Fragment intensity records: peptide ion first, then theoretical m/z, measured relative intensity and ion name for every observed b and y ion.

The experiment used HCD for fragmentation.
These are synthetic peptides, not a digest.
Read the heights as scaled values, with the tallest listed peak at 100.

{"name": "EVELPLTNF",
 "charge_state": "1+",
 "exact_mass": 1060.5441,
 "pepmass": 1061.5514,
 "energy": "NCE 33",
 "msms": [[166.086, 3, "y1"], [229.118, 21, "b2"], [280.129, 7, "y2"], [358.161, 53, "b3"], [381.177, 22, "y3"], [471.245, 7, "b4"], [494.261, 4, "y4"], [568.298, 9, "b5"], [591.314, 100, "y5"], [681.382, 3, "b6"], [704.398, 13, "y6"], [782.429, 3, "b7"]]}

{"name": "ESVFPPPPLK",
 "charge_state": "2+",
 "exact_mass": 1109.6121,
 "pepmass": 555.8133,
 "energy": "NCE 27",
 "msms": [[147.113, 2, "y1"], [217.082, 5, "b2"], [316.150, 17, "b3"], [324.708, 17, "y6^2+"], [357.250, 2, "y3"], [398.242, 8, "y7^2+"], [454.302, 9, "y4"], [463.219, 4, "b4"], [551.355, 19, "y5"], [648.408, 100, "y6"], [795.476, 22, "y7"], [894.545, 4, "y8"]]}

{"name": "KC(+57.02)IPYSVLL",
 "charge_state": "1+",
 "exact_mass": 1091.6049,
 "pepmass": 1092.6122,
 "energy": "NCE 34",
 "msms": [[245.186, 21, "y2"], [289.133, 42, "b2"], [402.217, 98, "b3"], [431.286, 5, "y4"], [499.270, 5, "b4"], [662.333, 22, "b5"], [691.403, 100, "y6"], [749.365, 20, "b6"], [804.487, 16, "y7"], [848.433, 62, "b7"], [961.518, 31, "b8"]]}

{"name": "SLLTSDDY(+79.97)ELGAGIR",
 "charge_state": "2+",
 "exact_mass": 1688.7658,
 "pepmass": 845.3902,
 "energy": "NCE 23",
 "msms": [[175.119, 23, "y1"], [201.123, 70, "b2"], [288.203, 5, "y2"], [314.207, 43, "b3"], [345.224, 39, "y3"], [415.255, 53, "b4"], [416.262, 30, "y4"], [473.283, 58, "y5"], [586.367, 19, "y6"], [617.314, 6, "b6"], [638.266, 18, "y11^2+"], [688.790, 72, "y12^2+"], [715.410, 17, "y7"], [745.332, 100, "y13^2+"], [801.874, 12, "y14^2+"], [958.439, 16, "y8"], [1073.466, 27, "y9"], [1104.413, 4, "b9"], [1188.493, 48, "y10"], [1217.497, 5, "b10"], [1275.525, 100, "y11"], [1345.556, 6, "b12"], [1376.573, 73, "y12"]]}

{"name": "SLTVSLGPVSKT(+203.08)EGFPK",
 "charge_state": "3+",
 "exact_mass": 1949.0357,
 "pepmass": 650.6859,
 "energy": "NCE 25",
 "msms": [[201.123, 37, "b2"], [244.166, 10, "y2"], [302.171, 16, "b3"], [401.239, 3, "b4"], [448.255, 3, "y4"], [488.271, 2, "b5"], [646.840, 4, "y10^2+"], [658.377, 1, "b7"], [675.351, 21, "y11^2+"], [731.893, 14, "y12^2+"], [775.409, 68, "y13^2+"], [824.943, 34, "y14^2+"], [875.467, 100, "y15^2+"]]}

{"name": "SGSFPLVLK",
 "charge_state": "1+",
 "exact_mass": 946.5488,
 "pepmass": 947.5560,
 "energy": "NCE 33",
 "msms": [[145.061, 2, "b2"], [147.113, 7, "y1"], [232.093, 11, "b3"], [260.197, 16, "y2"], [359.265, 28, "y3"], [379.161, 11, "b4"], [472.349, 3, "y4"], [476.214, 21, "b5"], [569.402, 100, "y5"], [589.298, 27, "b6"], [688.366, 25, "b7"], [716.471, 10, "y6"], [801.451, 6, "b8"], [803.503, 4, "y7"], [860.524, 2, "y8"]]}

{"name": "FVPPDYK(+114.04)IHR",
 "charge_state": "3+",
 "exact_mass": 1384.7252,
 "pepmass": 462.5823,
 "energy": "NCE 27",
 "msms": [[175.119, 4, "y1"], [247.144, 7, "b2"], [312.178, 2, "y2"], [415.735, 2, "y5^2+"], [425.262, 2, "y3"], [473.249, 2, "y6^2+"], [521.775, 31, "y7^2+"], [570.301, 100, "y8^2+"], [667.400, 1, "y4"], [830.463, 2, "y5"], [945.490, 2, "y6"], [1042.543, 4, "y7"]]}

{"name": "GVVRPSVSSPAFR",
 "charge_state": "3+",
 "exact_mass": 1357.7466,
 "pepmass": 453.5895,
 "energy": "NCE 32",
 "msms": [[157.097, 18, "b2"], [175.119, 22, "y1"], [245.642, 53, "y4^2+"], [289.158, 4, "y5^2+"], [298.679, 2, "b6^2+"], [322.187, 13, "y2"], [348.214, 2, "b7^2+"], [391.730, 3, "b8^2+"], [393.224, 36, "y3"], [412.267, 13, "b4"], [474.251, 5, "y9^2+"], [490.277, 100, "y4"], [552.301, 10, "y10^2+"], [577.309, 29, "y5"], [592.825, 6, "b12^2+"], [596.352, 38, "b6"], [601.836, 79, "y11^2+"], [664.341, 40, "y6"], [695.420, 25, "b7"], [763.410, 2, "y7"], [782.452, 12, "b8"], [850.442, 2, "y8"], [869.484, 8, "b9"], [947.495, 12, "y9"]]}

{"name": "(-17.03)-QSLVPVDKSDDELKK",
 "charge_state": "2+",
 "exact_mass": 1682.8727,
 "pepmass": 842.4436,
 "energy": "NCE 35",
 "msms": [[147.113, 14, "y1"], [275.208, 22, "y2"], [312.155, 54, "b3"], [388.292, 9, "y3"], [411.224, 20, "b4"], [481.761, 3, "y8^2+"], [517.334, 14, "y4"], [539.275, 7, "y9^2+"], [588.809, 6, "y10^2+"], [632.361, 13, "y5"], [637.335, 75, "y11^2+"], [686.870, 5, "y12^2+"], [747.388, 7, "y6"], [834.420, 28, "y7"], [962.515, 27, "y8"], [1052.526, 1, "b10"], [1077.542, 35, "y9"], [1167.553, 2, "b11"], [1176.611, 11, "y10"], [1273.663, 100, "y11"]]}

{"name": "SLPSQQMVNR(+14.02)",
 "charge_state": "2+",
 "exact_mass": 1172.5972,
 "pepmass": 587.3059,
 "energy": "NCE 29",
 "msms": [[189.135, 3, "y1"], [201.123, 5, "b2"], [303.178, 4, "y2"], [395.205, 3, "y6^2+"], [402.246, 4, "y3"], [487.248, 100, "y8^2+"], [533.286, 7, "y4"], [661.345, 10, "y5"], [772.366, 2, "b7"], [789.404, 7, "y6"], [876.436, 15, "y7"], [973.488, 23, "y8"]]}

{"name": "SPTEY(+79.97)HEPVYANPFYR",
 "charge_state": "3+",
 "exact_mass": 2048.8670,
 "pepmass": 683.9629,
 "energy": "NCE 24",
 "msms": [[175.119, 10, "y1"], [185.092, 18, "b2"], [243.129, 7, "y3^2+"], [286.140, 2, "b3"], [291.655, 24, "y4^2+"], [338.182, 2, "y2"], [348.677, 10, "y5^2+"], [384.195, 2, "y6^2+"], [398.139, 2, "b6^2+"], [415.182, 3, "b4"], [462.660, 30, "b7^2+"], [465.727, 16, "y7^2+"], [485.251, 8, "y3"], [511.187, 28, "b8^2+"], [560.721, 81, "b9^2+"], [563.788, 49, "y9^2+"], [582.303, 100, "y4"], [642.253, 35, "b10^2+"], [677.771, 27, "b11^2+"], [696.346, 63, "y5"], [696.838, 2, "y11^2+"], [734.793, 33, "b12^2+"], [767.383, 70, "y6"], [795.271, 7, "b6"], [818.353, 15, "y12^2+"], [882.875, 19, "y13^2+"], [924.313, 41, "b7"], [930.447, 86, "y7"], [933.398, 52, "y14^2+"], [981.925, 3, "y15^2+"], [1029.515, 6, "y8"], [1120.435, 31, "b9"], [1126.568, 17, "y9"], [1283.498, 2, "b10"], [1354.535, 6, "b11"], [1468.578, 3, "b12"]]}

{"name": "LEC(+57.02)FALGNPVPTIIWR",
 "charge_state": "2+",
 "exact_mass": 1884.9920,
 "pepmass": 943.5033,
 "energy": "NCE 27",
 "msms": [[175.119, 5, "y1"], [243.134, 3, "b2"], [361.198, 13, "y2"], [403.165, 15, "b3"], [474.282, 16, "y3"], [550.233, 4, "b4"], [587.366, 3, "y4"], [621.270, 21, "b5"], [688.414, 2, "y5"], [734.354, 10, "b6"], [785.467, 57, "y6"], [791.376, 6, "b7"], [884.535, 3, "y7"], [905.419, 8, "b8"], [981.588, 100, "y8"], [1095.631, 21, "y9"], [1101.540, 4, "b10"], [1152.652, 61, "y10"], [1265.736, 24, "y11"], [1336.774, 13, "y12"], [1483.842, 4, "y13"]]}